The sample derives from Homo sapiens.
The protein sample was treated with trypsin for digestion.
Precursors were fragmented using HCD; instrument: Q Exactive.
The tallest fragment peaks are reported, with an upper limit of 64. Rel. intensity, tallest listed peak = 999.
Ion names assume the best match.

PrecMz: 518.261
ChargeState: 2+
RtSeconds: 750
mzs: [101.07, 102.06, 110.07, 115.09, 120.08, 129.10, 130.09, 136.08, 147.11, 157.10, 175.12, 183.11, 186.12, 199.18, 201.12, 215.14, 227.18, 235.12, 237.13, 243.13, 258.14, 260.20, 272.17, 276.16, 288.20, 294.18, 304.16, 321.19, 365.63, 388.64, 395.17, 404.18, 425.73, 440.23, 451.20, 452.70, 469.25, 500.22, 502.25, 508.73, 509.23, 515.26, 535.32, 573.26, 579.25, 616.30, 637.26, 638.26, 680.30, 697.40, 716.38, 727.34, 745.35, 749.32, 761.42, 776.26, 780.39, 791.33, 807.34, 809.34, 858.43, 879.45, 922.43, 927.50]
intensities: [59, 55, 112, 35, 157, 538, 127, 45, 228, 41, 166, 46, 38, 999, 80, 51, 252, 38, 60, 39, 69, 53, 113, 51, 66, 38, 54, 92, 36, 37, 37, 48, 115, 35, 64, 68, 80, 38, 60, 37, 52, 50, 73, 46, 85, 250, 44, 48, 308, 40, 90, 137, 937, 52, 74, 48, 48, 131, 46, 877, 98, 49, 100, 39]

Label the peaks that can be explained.
mz,ion
175.12,y1+ +R
304.16,y2+ +E
451.20,y3+ +M[Oxidation]
579.25,y4+ +Q
680.30,y5+ +T
809.34,y6+ +E
922.43,y7+ +I
227.18,b2+ +LI
515.26,y4-CH4SO+
616.30,y5-CH4SO+
745.35,y6-CH4SO+
791.33,y6-H2O+
858.43,y7-CH4SO+
199.18,a2+
101.07,immonium Q
102.06,immonium E

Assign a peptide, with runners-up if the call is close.
LIETQM[Oxidation]ER (secure)

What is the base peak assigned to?
m/z 199.18: a2+, the first 2 residues (LI), charge 1+, minus CO.

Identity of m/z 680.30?
The identity of the m/z 680.30 peak is y5+: the last 5 residues (TQMER), charge 1+.

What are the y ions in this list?
y1, y2, y3, y4, y5, y6 and y7.

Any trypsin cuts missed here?
None.